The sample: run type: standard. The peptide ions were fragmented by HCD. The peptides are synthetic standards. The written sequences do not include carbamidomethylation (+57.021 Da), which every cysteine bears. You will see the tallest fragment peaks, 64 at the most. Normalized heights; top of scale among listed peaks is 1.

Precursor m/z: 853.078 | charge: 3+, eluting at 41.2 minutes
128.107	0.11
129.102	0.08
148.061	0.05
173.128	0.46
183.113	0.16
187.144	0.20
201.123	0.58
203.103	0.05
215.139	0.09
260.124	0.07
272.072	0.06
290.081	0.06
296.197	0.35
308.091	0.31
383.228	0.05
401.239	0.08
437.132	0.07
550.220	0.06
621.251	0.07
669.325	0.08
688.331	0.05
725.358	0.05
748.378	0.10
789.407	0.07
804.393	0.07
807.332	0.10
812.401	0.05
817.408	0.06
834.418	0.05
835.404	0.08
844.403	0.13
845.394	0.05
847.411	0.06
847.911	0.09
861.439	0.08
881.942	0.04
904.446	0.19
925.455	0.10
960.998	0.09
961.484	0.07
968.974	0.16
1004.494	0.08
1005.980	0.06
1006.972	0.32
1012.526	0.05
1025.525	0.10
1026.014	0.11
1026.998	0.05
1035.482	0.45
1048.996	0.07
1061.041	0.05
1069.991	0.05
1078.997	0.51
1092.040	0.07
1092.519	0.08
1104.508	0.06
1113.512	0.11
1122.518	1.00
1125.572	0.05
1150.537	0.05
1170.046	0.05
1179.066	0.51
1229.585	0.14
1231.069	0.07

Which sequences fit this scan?
1) VTISSGPEVSVRLCHQWALECE, near certain

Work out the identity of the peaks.
148.061: y1; 173.128: a2; 183.113: b2-H2O; 187.144: int TI-CO; 201.123: b2; 215.139: int TI; 290.081: y2-H2O; 296.197: b3-H2O; 308.091: y2; 383.228: b4-H2O; 401.239: b4; 437.132: y3; 550.220: y4; 621.251: y5; 807.332: y6; 844.403: y13++; 847.411: p-NH3+++; 968.974: b17++; 1004.494: b18++; 1006.972: y16++; 1035.482: y17++; 1061.041: b19++; 1069.991: y18-H2O++; 1078.997: y18++; 1113.512: y19-H2O++; 1122.518: y19++; 1125.572: b20++; 1170.046: y20-H2O++; 1179.066: y20++; 1229.585: y21++

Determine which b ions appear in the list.
b2, b4, b17, b18, b19 and b20.

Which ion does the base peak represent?
m/z 1122.518 is assigned as y19++, that is, the last 19 residues (SSGPEVSVRLCHQWALECE), charge 2+.

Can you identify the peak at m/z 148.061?
m/z 148.061 is labelled y1, which refers to the last residue (E), charge 1+.